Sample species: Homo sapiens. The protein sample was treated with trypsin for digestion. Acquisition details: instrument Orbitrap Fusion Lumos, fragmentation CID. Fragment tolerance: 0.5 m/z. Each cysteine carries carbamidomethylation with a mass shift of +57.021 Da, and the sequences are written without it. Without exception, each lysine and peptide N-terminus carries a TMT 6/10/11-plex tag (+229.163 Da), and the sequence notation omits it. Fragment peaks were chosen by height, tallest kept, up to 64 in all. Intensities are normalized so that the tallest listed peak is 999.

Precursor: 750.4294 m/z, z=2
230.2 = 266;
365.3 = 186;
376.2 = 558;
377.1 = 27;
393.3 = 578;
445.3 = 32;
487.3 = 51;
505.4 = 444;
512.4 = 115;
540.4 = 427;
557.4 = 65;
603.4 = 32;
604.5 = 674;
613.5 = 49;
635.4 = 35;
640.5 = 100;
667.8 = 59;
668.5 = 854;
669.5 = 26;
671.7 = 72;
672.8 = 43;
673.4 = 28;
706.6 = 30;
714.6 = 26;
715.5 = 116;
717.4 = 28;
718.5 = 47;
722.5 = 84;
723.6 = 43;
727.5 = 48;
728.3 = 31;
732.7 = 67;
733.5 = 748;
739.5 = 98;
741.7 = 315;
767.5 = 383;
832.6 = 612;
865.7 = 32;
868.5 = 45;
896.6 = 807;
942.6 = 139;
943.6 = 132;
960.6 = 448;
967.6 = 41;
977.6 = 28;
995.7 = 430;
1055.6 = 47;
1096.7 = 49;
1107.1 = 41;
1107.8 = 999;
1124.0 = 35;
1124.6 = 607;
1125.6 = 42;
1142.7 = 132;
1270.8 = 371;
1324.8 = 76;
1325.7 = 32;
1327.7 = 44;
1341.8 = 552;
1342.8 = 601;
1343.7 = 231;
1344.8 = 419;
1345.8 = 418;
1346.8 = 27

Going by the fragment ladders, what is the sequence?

The neutral mass of the precursor (m/z 750.4294, 2+) is 1498.844 Da.

y series, read from the C-terminus, beginning at water plus a proton (19.018):
y1 376.2: +357.2 = K(+229.16)
y2 505.4: +129.2 = E
y3 604.5: +99.1 = V
y4 733.5: +129.0 = E
y5 832.6: +99.1 = V
y6 960.6: +128.0 = Q
y7 1107.8: +147.2 = F
Subtracting the last y ion from MH+: 392.1 = Y with the terminal +229.16

b ladder (N-terminus first), start = proton (1.007):
b1 393.3: +392.3 = Y with the terminal +229.16
b2 540.4: +147.1 = F
b3 668.5: +128.1 = Q
b4 767.5: +99.0 = V
b5 896.6: +129.1 = E
b6 995.7: +99.1 = V
b7 1124.6: +128.9 = E
Difference between MH+ less water and the last b ion: 357.2 = K(+229.16)

For the matched peptide, YFQVEVEK, the calculated mass is 1498.844 Da.

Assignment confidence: firm
Identified fragments: 1107.8 y7 | 668.5 b3 | 896.6 b5 | 733.5 y4 | 604.5 y3 | 832.6 y5 | 1124.6 b7 | 393.3 b1 | 376.2 y1 | 960.6 y6 | 505.4 y2 | 995.7 b6 | 540.4 b2 | 767.5 b4 | 741.7 precursor-H2O^2+ | 365.3 a1 | 942.6 y6-H2O | 715.5 y4-H2O | 512.4 a2 | 640.5 a3 | 739.5 a4 | 487.3 y2-H2O | 1096.7 a7 | 868.5 a5 | 1125.6 b7 iso1 | 967.6 a6 | 977.6 b6-H2O | 377.1 y1 iso1 | 669.5 b3 iso1